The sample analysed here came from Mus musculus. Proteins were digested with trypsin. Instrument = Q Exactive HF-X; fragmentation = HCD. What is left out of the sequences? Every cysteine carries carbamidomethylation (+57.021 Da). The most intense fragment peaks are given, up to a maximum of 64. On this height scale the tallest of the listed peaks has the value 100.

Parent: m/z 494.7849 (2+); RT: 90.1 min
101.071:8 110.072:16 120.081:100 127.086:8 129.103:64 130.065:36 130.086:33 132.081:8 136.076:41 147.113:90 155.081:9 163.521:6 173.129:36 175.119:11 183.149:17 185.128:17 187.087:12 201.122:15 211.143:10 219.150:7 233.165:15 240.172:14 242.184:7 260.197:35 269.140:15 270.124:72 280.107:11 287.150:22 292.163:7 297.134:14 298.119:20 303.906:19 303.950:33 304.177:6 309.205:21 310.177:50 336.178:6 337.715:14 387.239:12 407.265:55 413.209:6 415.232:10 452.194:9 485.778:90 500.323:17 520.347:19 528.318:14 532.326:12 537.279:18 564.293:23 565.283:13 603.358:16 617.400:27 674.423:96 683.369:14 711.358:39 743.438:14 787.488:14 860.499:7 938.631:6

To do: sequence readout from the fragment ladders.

A precursor at m/z 494.7849 with charge 2+ means a neutral mass of 987.555 Da.

y series, read from the C-terminus, starting from water plus a proton (19.018):
y1 147.113: +128.095 = K
y2 260.197: +113.084 = L/I
y3 407.265: +147.068 = F
y4 520.347: +113.082 = L/I
y5 617.400: +97.053 = P
y6 674.423: +57.023 = G
y7 860.499: +186.076 = W
The last y ion falls 128.06 short of MH+, which corresponds to Q

The matched peptide is QWGPIFLK, calculated mass 987.554 Da. Caveat: nothing in these steps tells L from I.

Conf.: firm
Fragment ions:
101.071,a1
120.081,immonium F
127.086,GP-CO internal
129.103,y1-H2O
130.086,y1-NH3
147.113,y1
155.081,GP internal
183.149,PI-CO internal
211.143,PI internal
260.197,y2
287.150,a2
297.134,b2-H2O
298.119,b2-NH3
309.205,y5²⁺
337.715,y6²⁺
407.265,y3
415.232,GPIF internal
452.194,b4-NH3
485.778,p-H2O²⁺
520.347,y4
564.293,b5-H2O
565.283,b5-NH3
617.400,y5
674.423,y6
711.358,b6-H2O
860.499,y7